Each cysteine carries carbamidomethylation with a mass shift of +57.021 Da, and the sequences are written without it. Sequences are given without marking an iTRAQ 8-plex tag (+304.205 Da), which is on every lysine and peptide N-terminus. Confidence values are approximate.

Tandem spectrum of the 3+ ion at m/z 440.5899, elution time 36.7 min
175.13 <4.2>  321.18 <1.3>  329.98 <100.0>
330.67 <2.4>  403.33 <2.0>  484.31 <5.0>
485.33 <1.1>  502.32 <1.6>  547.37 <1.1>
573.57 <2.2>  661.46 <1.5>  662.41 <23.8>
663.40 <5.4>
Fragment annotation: 175.13 = y1+ +R, 403.33 = y3+ +ID, 329.98 = y5++ +VR, 547.37 = b2+ +EI, 662.41 = b3+ +D, 573.57 = b7++, 663.40 = b3+ M+1
Match: EIDVRIDR, probability 60% / EIDVRLDR, probability 35%
These differ only by I and L, which have the same mass.

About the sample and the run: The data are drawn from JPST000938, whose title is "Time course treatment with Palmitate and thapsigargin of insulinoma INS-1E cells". The sample analysed here came from Rattus rattus. Experimental condition: material: INS-1E insulinoma cells; strain: INS-1E. For digestion, trypsin was used. Spectra were acquired by CID fragmentation; the instrument was LTQ Orbitrap Velos. Fragment masses are of low resolution, good to about 0.5 m/z.